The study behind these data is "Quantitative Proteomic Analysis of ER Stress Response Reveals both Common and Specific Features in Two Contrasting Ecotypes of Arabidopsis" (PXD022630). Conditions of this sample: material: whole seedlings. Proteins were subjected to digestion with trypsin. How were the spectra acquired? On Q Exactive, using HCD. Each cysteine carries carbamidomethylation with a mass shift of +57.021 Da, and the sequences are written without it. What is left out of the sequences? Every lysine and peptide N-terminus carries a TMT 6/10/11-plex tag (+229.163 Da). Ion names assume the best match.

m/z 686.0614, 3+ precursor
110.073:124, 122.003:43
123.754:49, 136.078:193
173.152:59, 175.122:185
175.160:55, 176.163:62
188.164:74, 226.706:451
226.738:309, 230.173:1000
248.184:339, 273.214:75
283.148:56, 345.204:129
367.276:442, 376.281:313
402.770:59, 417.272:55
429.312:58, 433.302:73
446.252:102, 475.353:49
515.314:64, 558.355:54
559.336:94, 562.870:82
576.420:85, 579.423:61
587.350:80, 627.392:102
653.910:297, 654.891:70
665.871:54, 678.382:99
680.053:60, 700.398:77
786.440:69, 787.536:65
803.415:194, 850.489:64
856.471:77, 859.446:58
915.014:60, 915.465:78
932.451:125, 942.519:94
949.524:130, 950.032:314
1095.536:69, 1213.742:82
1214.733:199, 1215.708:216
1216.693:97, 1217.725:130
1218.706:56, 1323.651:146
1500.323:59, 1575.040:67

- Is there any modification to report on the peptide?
  No, there is none to report.

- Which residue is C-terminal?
  K (lysine).

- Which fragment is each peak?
  whole tag = 230.173, y2++ = 367.276, y1+ = 376.281, b5+ = 803.415, imm. Y = 136.078, b9+ = 1323.651, b1+ = 345.204, b6+ = 932.451, b2+ = 446.252, y6++ = 627.392, b3+ = 559.336, y5++ = 562.870, b7+ = 1095.536, prec-H2O+++ = 680.053

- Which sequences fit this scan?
  DTIEDEYLDKK (prob. 99%)